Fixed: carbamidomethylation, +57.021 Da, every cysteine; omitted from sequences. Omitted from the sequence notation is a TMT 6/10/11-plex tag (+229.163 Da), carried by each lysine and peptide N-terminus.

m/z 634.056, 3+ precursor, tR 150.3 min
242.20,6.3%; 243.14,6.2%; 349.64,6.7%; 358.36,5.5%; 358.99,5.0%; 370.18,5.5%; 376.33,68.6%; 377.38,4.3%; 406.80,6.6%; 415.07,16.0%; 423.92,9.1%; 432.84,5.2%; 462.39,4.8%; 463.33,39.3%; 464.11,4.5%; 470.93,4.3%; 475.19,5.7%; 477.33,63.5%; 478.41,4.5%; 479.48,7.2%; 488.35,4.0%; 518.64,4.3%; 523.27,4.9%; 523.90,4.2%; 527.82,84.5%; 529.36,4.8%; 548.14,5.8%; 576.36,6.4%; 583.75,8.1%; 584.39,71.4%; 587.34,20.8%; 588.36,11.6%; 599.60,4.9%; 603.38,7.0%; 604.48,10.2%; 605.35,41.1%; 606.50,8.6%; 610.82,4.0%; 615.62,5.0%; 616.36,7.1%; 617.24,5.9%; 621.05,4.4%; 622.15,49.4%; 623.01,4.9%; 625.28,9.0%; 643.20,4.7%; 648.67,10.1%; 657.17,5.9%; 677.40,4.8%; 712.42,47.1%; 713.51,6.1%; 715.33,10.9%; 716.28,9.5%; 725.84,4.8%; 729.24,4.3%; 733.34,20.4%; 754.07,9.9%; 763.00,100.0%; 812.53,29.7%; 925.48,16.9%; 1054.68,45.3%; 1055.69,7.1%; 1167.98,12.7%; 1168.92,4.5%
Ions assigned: 376.33 (y1) | 477.33 (y2) | 605.35 (y3) | 733.34 (y4) | 423.92 (y5²⁺) | 488.35 (y6²⁺) | 812.53 (b6) | 406.80 (b6²⁺) | 925.48 (b7) | 463.33 (b7²⁺) | 1054.68 (b8) | 527.82 (b8²⁺) | 1167.98 (b9) | 584.39 (b9²⁺) | 648.67 (b10²⁺) | 712.42 (b11²⁺) | 763.00 (b12²⁺) | 587.34 (y3-H2O) | 715.33 (y4-H2O) | 754.07 (b12-H2O²⁺) | 377.38 (y1 iso1) | 478.41 (y2 iso1) | 606.50 (y3 iso1) | 1055.69 (b8 iso1) | 1168.92 (b9 iso1)
Peptide matches:
1. ALIDGLLELQQTK	0.99
PTMs: only the fixed ones | Molecular formula: C80[13C]8H152N18[15N]2O25 | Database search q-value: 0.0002 | From protein: TNF receptor-associated factor 3 (PAPYR_10488, A0ABQ8U9M6) | Protein positions: 551-563 | Precursor neutral mass: 1899.146 Da

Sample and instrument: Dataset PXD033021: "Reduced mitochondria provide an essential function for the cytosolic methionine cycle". This sample is of Paratrimastix pyriformis origin. Proteolysis: trypsin. Spectra were acquired by CID fragmentation; the instrument was Orbitrap Fusion. Fragment m/z values are accurate only to about 0.5.